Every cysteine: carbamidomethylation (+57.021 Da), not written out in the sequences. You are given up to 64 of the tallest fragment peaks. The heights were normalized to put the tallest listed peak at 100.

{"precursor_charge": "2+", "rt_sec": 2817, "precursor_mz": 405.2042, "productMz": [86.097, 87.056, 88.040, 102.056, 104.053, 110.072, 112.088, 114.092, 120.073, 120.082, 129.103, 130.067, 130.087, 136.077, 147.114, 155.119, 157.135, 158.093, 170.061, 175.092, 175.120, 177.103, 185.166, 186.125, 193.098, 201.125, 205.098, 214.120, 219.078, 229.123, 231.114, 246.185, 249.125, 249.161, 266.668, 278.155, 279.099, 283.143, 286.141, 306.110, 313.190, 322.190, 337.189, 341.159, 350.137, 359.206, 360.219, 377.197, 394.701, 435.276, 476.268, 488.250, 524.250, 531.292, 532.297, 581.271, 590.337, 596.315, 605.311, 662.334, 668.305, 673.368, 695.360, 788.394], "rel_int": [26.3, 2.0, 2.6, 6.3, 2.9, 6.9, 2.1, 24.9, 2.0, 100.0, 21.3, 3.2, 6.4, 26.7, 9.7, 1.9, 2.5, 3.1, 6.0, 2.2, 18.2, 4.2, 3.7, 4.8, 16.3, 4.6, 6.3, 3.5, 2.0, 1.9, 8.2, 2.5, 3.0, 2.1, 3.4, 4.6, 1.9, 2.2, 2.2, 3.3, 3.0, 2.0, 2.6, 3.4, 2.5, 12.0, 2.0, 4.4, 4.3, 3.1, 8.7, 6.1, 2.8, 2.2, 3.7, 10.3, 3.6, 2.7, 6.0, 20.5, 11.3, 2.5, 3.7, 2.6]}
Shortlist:
1) FGEVMAR	near certain
Mods: none; Theoretical neutral mass: 808.3902 Da; Mass error: +4.6 ppm; Matched intensity: 38%; Cleavages seen: 5 of 6; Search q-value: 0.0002; Organism: Bombyx mori
Fragment annotation: y1 at 175.120, y3 at 377.197, y4 at 476.268, y5 at 605.311, y6 at 662.334, b2 at 205.098, y1-NH3 at 158.093, a2 at 177.103, internal GEV at 286.141, imm(E) at 102.056, imm(M) at 104.053, imm(R-NH3) at 112.088, imm(F) at 120.082

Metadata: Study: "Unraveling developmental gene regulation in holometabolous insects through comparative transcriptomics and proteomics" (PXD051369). The origin of the sample is Bombyx mori. The sample: material: whole animal; time: egg, freshly laid (white); stage: egg. Peptides were produced with trypsin as the protease. Fragmentation was carried out by HCD, with Orbitrap Exploris 480 as the instrument.